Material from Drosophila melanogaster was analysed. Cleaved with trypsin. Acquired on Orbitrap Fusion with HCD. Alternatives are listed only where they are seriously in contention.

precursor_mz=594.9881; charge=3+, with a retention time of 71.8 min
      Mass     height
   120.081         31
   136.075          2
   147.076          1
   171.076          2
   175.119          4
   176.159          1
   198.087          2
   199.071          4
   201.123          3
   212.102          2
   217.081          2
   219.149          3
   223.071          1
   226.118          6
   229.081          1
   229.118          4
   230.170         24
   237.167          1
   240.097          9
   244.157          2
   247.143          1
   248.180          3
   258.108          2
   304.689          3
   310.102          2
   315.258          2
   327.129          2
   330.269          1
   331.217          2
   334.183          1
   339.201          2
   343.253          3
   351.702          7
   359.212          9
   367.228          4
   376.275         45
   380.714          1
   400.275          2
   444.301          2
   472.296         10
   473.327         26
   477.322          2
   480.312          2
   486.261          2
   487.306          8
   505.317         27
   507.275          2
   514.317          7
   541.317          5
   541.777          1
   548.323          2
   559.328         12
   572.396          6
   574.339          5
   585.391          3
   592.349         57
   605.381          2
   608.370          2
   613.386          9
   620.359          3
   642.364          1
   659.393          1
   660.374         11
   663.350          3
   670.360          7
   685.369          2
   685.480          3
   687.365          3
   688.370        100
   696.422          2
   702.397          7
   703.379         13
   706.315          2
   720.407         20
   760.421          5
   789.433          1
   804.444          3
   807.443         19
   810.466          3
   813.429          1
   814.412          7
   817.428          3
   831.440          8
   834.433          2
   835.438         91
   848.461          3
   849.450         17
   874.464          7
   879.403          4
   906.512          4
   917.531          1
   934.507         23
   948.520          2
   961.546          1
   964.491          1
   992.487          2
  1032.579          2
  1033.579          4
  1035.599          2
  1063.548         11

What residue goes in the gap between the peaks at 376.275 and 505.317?
The observed gap, 129.042, agrees with the residue mass of glutamate (E), 129.043.

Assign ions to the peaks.
376.275 = y1; 505.317 = y2; 592.349 = y3; 720.407 = y4; 849.450 = y5; 948.520 = y6; 359.212 = b1; 472.296 = b2; 559.328 = b3; 688.370 = b4; 835.438 = b5; 934.507 = b6; 1063.548 = b7; 487.306 = y2-H2O; 244.157 = y2-H2O^2; 574.339 = y3-H2O; 702.397 = y4-H2O; 703.379 = y4-NH3; 351.702 = y4-H2O^2; 831.440 = y5-H2O; 541.317 = b3-H2O; 670.360 = b4-H2O; 817.428 = b5-H2O; 331.217 = a1; 444.301 = a2; 660.374 = a4; 807.443 = a5; 906.512 = a6; 199.071 = internal SE-H2O; 201.123 = internal LS; 217.081 = internal SE; 219.149 = internal FV-CO; 229.118 = internal VE; 240.097 = internal EQ-H2O; 247.143 = internal FV; 258.108 = internal EQ; 120.081 = Imm-F; 230.170 = whole tag

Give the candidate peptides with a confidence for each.
- [TMT6plex]-ELSEFVEQSEK[TMT6plex]	0.99

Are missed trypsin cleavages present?
Missed sites: 0.

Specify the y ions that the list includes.
y1, y2, y3, y4, y5 and y6.